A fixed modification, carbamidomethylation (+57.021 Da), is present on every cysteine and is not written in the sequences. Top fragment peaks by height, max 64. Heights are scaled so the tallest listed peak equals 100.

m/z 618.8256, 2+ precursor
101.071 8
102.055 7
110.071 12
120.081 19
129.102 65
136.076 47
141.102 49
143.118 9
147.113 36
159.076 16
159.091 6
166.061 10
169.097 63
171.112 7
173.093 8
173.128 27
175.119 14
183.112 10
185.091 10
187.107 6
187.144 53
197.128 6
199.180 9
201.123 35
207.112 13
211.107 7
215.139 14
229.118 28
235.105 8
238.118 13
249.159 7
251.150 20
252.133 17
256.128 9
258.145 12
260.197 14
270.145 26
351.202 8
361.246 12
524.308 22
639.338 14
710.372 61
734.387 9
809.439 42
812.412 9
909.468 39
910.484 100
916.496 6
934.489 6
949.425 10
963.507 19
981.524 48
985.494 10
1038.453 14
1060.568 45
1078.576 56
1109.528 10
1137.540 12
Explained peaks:
- 129.102: y1-H2O+
- 136.076: Y immonium
- 141.102: PA-CO internal
- 143.118: VA-CO internal
- 147.113: y1+
- 159.076: b2+
- 169.097: PA internal
- 171.112: VA internal
- 173.093: AT internal
- 173.128: TV-CO internal
- 183.112: TV-H2O internal
- 185.091: SP internal
- 187.144: TL-CO internal
- 197.128: TL-H2O internal
- 201.123: TV internal
- 215.139: TL internal
- 238.118: b3-H2O+
- 252.133: PAT-H2O internal
- 256.128: b3+
- 260.197: y2+
- 270.145: PAT internal
- 361.246: y3+
- 524.308: y4+
- 639.338: y5+
- 710.372: y6+
- 809.439: y7+
- 910.484: y8+
- 963.507: y9-H2O+
- 981.524: y9+
- 1060.568: y10-H2O+
- 1078.576: y10+
Suggested sequence: ASPATVADYTLK
Estimated confidence: near certain, 99%
Modified residues: none | Chemical formula: C55H89N13O19 | Calculated mass: 1235.6398 Da | Mass error: -2.5 ppm | Explained intensity: 75% | Bonds covered: 10 of 11 | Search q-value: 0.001 | Measured neutral mass: 1235.637 Da

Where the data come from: The sample material stems from Medicago x varia. The peptides result from digestion with trypsin.